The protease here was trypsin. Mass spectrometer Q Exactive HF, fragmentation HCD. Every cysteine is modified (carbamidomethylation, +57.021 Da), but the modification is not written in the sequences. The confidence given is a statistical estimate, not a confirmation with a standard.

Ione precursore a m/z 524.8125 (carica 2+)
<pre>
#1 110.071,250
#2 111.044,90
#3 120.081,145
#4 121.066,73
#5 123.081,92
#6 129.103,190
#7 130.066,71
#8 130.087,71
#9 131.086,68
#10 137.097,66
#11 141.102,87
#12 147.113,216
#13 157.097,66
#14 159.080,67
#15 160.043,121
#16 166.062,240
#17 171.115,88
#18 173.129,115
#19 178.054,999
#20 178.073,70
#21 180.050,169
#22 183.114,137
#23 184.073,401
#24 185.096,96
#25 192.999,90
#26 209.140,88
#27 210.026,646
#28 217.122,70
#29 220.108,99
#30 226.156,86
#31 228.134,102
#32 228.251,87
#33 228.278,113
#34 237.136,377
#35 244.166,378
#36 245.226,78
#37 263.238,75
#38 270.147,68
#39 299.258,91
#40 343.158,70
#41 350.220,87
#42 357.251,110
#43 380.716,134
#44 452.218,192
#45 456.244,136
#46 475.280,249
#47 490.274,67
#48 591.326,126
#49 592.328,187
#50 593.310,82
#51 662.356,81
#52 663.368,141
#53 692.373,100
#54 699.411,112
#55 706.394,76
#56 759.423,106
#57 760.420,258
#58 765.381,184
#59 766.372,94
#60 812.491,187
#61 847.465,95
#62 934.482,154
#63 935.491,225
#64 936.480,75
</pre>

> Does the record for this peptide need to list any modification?
No, none.

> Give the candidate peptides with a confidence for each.
- VHLNIDLPK 0.99

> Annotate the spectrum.
110.07: imm(H) | 129.10: y1-H2O | 130.09: y1-NH3 | 147.11: y1 | 209.14: a2 | 226.16: y2-H2O | 237.14: b2 | 244.17: y2 | 350.22: b3 | 357.25: y3 | 456.24: int(LNID) | 475.28: y8^2+ | 692.37: b6 | 699.41: y6 | 812.49: y7

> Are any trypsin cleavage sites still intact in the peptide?
There are none.

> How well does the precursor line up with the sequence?
The mass error is +2.6 ppm, as the calculated m/z is 524.8111.